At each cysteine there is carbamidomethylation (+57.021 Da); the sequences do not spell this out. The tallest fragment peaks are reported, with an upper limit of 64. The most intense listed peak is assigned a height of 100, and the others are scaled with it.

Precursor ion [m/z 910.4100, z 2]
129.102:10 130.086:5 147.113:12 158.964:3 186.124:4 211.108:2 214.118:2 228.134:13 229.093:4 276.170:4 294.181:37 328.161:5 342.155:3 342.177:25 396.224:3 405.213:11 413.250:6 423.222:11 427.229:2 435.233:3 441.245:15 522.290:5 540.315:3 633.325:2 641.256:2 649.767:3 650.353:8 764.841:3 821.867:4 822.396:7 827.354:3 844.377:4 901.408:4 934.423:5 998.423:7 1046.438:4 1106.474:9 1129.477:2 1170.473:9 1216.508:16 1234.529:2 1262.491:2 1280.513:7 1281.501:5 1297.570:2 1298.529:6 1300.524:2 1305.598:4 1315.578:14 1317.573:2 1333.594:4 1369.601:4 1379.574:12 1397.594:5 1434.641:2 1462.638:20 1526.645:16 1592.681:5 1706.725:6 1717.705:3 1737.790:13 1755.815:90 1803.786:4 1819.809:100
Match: INNVVSM[Oxidation]SDGDQVEFK with a sodium ion in place of a proton (+21.982 Da) (unlocalised) (prob. 90%)
Neutral mass: 1818.805 Da
Peak labels: {"y1-H2O": 129.102, "y1-NH3": 130.086, "y1": 147.113, "int(NV-CO)": 186.124, "b2-NH3": 211.108, "int(NV)": 214.118, "b2": 228.134, "int(NN)": 229.093, "y2-H2O": 276.170, "y2": 294.181, "int(NNV)": 328.161, "b3": 342.177, "y3-H2O": 405.213, "a4": 413.250, "y3": 423.222, "int(NNVV)": 427.229, "b4": 441.245, "y4": 522.290, "b5": 540.315, "y5-NH3": 633.325, "y5": 650.353, "y7": 822.396, "b8-NH3": 844.377, "p-H2O++": 901.408, "b9-CH4SO": 934.423, "b9": 998.423, "y9": 1046.438, "b11-CH4SO": 1106.474, "y10-CH4SO": 1129.477, "b11": 1170.473, "y11-CH4SO": 1216.508, "b12-CH4SO": 1234.529, "y11-H2O": 1262.491, "y11": 1280.513, "b12-NH3": 1281.501, "b12": 1298.529, "y12-CH4SO": 1315.578, "b13-CH4SO": 1333.594, "a13": 1369.601, "y12": 1379.574, "b13": 1397.594, "b14-CH4SO": 1462.638, "b14": 1526.645, "y14": 1592.681, "y15": 1706.725, "p": 1819.809}

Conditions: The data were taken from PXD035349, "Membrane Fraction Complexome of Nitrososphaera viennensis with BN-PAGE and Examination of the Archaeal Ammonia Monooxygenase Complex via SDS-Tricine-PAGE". Derived from Nitrososphaera viennensis EN76. Sample conditions: strain: EN76; material: membrane fraction; medium: freshwater medium with ammonium chloride and pyruvate; setting: continuous bioreactor culture; extract: n-dodecyl-beta-D-maltoside solubilised membrane proteins, gel bands. Enzyme: trypsin. MS instrument: Q Exactive HF. Where isotope peaks gave a fragment's charge, it was converted to its singly charged m/z.